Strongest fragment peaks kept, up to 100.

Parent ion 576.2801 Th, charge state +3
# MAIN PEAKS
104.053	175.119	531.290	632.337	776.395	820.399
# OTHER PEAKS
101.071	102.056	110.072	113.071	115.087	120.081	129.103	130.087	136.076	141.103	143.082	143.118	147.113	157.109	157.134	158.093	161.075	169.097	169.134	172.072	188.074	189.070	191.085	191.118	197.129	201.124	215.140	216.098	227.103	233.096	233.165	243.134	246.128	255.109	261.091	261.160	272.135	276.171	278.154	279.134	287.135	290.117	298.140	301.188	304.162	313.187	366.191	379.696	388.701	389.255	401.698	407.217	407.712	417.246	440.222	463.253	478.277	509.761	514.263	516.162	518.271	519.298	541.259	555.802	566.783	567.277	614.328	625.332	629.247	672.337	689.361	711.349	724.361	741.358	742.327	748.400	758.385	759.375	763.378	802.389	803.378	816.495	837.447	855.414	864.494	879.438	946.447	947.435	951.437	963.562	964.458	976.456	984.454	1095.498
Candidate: KFLEGNSMGMTNLER
Probability: 99%
Also possible: none close
Formula: C72H119N21O24S2
Precursor mass error: +0.4 ppm
Explained intensity: 65%
Protein: Phosphoinositide 3-kinase adapter protein 1 (PIK3AP1, Q6ZUJ8)
Taxon: Homo sapiens
Stretches of unproven order: K1-F2, E4-N6
What each peak is: immonium E = 102.056; immonium M = 104.053; immonium F = 120.081; y(1)-18 = 157.109; y(1)-17 = 158.093; int(MG-28) = 161.075; int(GN) = 172.072; y(1) = 175.119; int(MG) = 189.070; int(LE-28) = 215.140; int(TN) = 216.098; int(MT) = 233.096; int(FL-28) = 233.165; int(LE) = 243.134; int(FL) = 261.160; b(2) = 276.171; y(2)-17 = 287.135; int(GMT) = 290.117; y(2) = 304.162; b(7)-18(2+) = 379.696; b(7)(2+) = 388.701; b(3) = 389.255; y(7)-18(2+) = 401.698; y(3) = 417.246; y(4)-17 = 514.263; y(4) = 531.290; y(5)-18 = 614.328; y(5) = 632.337; b(6)-17 = 672.337; b(6) = 689.361; a(7) = 748.400; b(7)-18 = 758.385; b(7)-17 = 759.375; y(6) = 763.378; b(7) = 776.395; y(7)-18 = 802.389; y(7)-17 = 803.378; y(7) = 820.399; b(9)-18 = 946.447; b(9)-17 = 947.435; y(8) = 951.437; b(9) = 964.458; b(10) = 1095.498

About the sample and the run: Species of origin: Homo sapiens. Experimental condition: material: kidney tissue; method: LC-MS/MS, Q Exactive HF. The digesting enzyme was trypsin. The technique used to fragment the peptides was HCD.